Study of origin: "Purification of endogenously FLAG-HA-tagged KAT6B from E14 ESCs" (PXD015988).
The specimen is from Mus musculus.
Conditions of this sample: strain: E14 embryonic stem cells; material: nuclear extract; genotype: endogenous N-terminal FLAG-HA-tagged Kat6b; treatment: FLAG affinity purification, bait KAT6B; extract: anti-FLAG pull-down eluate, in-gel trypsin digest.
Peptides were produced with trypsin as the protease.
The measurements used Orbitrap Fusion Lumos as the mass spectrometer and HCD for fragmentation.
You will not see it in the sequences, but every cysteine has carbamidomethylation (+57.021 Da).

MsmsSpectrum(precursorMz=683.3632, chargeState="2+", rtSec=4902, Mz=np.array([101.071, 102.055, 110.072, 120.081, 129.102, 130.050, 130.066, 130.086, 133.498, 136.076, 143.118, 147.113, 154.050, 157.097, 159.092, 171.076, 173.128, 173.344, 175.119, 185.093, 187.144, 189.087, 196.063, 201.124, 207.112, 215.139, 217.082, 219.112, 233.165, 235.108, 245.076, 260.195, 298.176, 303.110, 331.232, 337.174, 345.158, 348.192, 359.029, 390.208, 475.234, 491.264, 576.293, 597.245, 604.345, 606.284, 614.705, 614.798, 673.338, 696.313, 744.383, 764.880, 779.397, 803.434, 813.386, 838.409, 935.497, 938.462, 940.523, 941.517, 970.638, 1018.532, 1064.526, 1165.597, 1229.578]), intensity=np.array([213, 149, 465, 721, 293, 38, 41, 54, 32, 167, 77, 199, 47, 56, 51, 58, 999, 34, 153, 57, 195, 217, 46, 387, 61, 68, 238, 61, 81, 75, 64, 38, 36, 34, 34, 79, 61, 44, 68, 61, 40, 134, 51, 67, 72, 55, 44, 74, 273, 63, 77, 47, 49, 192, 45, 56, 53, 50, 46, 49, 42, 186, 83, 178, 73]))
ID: TVFSQAQLCALK (99%)
Formula: C60H100N16O18S
Cleavages seen: 8 of 11
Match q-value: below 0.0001
Precursor neutral mass: 1364.712 Da
Peak annotations: Q immonium = 101.071, F immonium = 120.081, y1-H2O = 129.102, y1-NH3 = 130.086, y1 = 147.113, a2 = 173.128, b2 = 201.124, int. FS-CO = 207.112, int. FS = 235.108, y2 = 260.195, y3 = 331.232, int. LCA = 345.158, b3 = 348.192, y4 = 491.264, y5 = 604.345, y7 = 803.434, y9 = 1018.532, y10 = 1165.597